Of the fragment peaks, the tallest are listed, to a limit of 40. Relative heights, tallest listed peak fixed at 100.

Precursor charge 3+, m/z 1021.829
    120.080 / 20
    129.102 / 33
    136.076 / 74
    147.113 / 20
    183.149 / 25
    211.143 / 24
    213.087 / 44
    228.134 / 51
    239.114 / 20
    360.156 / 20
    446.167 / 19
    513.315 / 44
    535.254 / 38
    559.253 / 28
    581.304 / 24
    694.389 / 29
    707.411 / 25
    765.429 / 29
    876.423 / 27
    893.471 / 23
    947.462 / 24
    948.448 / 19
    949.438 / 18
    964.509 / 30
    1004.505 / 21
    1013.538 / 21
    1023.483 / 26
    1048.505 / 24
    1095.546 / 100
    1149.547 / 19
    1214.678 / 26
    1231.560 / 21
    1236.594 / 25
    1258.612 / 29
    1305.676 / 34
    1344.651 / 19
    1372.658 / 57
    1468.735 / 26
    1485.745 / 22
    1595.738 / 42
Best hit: THTLQLANTDPLYPDFSTTANNIC(cam)IDK - secure
Modifications: carbamidomethylation on C24; Chemical formula: C133H207N35O46S; Theoretical neutral mass: 3062.4655 Da; Share of listed intensity explained: 59%; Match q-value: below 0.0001; Organism: Mus musculus; Stretches of unproven order: T1-H2, T3-Q5, N8-D10, P11-L12, P14-F16, N21-I23, C24-D26
Explained peaks: 120.080 = F immonium | 129.102 = y1-H2O | 136.076 = Y immonium | 147.113 = y1 | 183.149 = internal PL-CO | 211.143 = internal PL | 213.087 = internal DP | 239.114 = b2 | 360.156 = internal PDF | 535.254 = y4 | 581.304 = b5 | 694.389 = b6 | 765.429 = b7 | 876.423 = y7 | 947.462 = y8 | 1048.505 = y9 | 1095.546 = b10 | 1149.547 = y10 | 1236.594 = y11 | 1305.676 = b12 | 1468.735 = b13 | 1595.738 = y14
Further peaks fit a co-eluting peptide: LNMEAINYMAADGDFKIK, charge 2, m/z 1022.50; its peaks: 228.134 = b2 | 559.253 = b5 | 707.411 = y6 | 893.471 = y8 | 949.438 = b8 | 964.509 = y9 | 1258.612 = y11 | 1372.658 = y12 | 1485.745 = y13

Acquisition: Source species: Mus musculus. The sample was digested using trypsin. Spectra were recorded on Orbitrap Exploris 480 using HCD fragmentation.